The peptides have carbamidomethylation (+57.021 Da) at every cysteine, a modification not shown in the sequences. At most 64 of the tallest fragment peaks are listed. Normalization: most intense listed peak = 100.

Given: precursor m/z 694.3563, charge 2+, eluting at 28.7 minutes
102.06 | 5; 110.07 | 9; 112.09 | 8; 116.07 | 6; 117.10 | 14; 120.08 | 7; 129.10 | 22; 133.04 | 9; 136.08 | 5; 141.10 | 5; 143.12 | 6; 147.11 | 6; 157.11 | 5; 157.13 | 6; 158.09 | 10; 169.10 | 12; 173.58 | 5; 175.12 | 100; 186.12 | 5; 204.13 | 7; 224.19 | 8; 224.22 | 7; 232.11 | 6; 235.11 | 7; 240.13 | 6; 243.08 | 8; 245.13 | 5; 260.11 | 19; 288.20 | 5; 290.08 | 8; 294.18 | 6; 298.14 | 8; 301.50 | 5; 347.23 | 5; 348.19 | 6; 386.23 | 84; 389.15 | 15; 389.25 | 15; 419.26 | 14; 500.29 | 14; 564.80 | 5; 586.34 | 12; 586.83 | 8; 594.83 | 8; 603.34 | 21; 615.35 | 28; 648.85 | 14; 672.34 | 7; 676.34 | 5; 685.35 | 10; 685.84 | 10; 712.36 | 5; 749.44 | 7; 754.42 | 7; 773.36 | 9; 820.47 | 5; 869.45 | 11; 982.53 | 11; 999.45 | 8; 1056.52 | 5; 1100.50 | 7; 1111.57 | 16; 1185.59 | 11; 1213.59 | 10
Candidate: VCELDRPETLR (99%)
Modifications: only the fixed ones
Formula: C57H98N18O20S
Calculated mass: 1386.6925 Da
Share of listed intensity explained: 60%
Cleavages seen: 7 of 10
From protein: GTP cyclohydrolase 1 type 2 homolog (OGH68_10125, A0ABY6I497)
Protein's organism: Streptomyces peucetius
Stretches of unproven order: V1-C2, L4-D5, P7-E8
Assigned peaks: 175.12 = y1 | 288.20 = y2 | 389.25 = y3 | 615.35 = y5 | 386.23 = y6++ | 500.29 = y8++ | 564.80 = y9++ | 260.11 = b2 | 389.15 = b3 | 773.36 = b6 | 999.45 = b8 | 1100.50 = b9 | 1213.59 = b10 | 157.11 = y1-H2O | 158.09 = y1-NH3 | 754.42 = y6-NH3 | 869.45 = y7-NH3 | 982.53 = y8-NH3 | 1111.57 = y9-NH3 | 232.11 = a2 | 1185.59 = a10 | 685.35 = precursor-H2O++ | 685.84 = precursor-NH3++ | 290.08 = CE internal | 102.06 = E immonium | 112.09 = R-NH3 immonium | 133.04 = C(cam) immonium

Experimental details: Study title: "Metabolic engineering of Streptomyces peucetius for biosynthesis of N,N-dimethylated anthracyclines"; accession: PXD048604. Species sampled: Streptomyces peucetius subsp. caesius. Proteolytic enzyme: trypsin. Acquisition details: instrument Q Exactive HF, fragmentation HCD.